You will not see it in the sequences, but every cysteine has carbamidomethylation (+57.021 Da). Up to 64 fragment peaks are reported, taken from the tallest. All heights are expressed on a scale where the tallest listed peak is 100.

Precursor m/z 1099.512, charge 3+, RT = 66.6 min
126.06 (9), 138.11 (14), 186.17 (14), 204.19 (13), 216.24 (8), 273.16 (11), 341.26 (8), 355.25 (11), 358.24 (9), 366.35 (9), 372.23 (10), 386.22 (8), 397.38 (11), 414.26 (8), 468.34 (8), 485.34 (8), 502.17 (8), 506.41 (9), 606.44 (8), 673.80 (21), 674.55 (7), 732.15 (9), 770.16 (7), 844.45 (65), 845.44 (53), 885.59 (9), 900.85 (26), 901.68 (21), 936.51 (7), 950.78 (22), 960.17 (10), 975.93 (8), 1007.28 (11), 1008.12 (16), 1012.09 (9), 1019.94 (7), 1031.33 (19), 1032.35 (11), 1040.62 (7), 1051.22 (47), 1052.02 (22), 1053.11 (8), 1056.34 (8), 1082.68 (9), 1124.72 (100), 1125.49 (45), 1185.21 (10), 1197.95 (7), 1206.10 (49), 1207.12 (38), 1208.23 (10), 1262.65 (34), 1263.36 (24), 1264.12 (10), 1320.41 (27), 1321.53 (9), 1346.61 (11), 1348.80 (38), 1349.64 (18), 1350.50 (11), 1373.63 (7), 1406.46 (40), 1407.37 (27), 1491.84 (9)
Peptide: VSQGLN(deam)GDLYFSNVLPEDTREDYICYAR picked at isotope +1
Probability correct: 85%
Could also be: something else, 15%
Mods: deamidation on N6
Calculated mass: 3294.5139 Da
Taxon: Homo sapiens
Observed mass: 3295.514 Da (M+1 peak)
Interpreted peaks:
b4-NH3 355.25
b4 372.23
b5-NH3 468.34
b5 485.34
y10++ 673.80
b16-H2O++ or y13++ 844.45
b9 885.59
y14++ 900.85
y15++ 950.78
b18++ or y24+++ 975.93
y16++ 1007.28
b10-NH3 or y26-H2O+++ 1031.33
y17++ 1051.22
y18++ 1124.72
y19++ 1206.10
y20++ 1262.65
y21++ 1320.41
y10 1346.61
y22++ 1348.80
y23++ 1406.46

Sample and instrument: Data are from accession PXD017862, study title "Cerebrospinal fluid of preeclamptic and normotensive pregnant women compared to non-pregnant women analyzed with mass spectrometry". The biological source of the sample is Homo sapiens. The digest was prepared with trypsin. Run on Orbitrap Fusion Lumos, fragmented with HCD. Low-resolution MS/MS; allow 0.5 m/z on fragment masses.